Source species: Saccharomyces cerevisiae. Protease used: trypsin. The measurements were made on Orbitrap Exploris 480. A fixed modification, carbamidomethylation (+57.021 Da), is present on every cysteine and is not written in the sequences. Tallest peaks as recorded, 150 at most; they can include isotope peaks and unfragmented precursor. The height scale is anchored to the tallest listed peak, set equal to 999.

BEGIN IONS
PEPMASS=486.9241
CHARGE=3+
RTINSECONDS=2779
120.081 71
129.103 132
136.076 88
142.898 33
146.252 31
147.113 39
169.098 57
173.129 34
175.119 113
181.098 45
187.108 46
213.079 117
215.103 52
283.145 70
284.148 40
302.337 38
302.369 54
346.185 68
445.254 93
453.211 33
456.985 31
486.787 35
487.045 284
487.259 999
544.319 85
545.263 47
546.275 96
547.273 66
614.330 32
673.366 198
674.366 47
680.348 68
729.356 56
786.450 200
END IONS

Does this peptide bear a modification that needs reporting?
No reportable modification.

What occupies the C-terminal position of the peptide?
The residue is arginine (R).

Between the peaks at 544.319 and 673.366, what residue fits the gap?
The two peaks differ by 129.047; this matches glutamate (E), residue mass 129.043.

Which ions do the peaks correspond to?
175.119 is y(1), 346.185 is y(3), 445.254 is y(4), 544.319 is y(5), 673.366 is y(6), 786.450 is y(7), 680.348 is y(12)++, 215.103 is b(2), 187.108 is a(2), 674.366 is y(6) M+1

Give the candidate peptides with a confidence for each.
VDESNKLEVVNGR
Certainty: high, 99%

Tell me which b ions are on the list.
b2.

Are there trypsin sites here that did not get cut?
The count is 1, after K6.

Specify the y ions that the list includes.
y1, y3, y4, y5, y6, y7 and y12.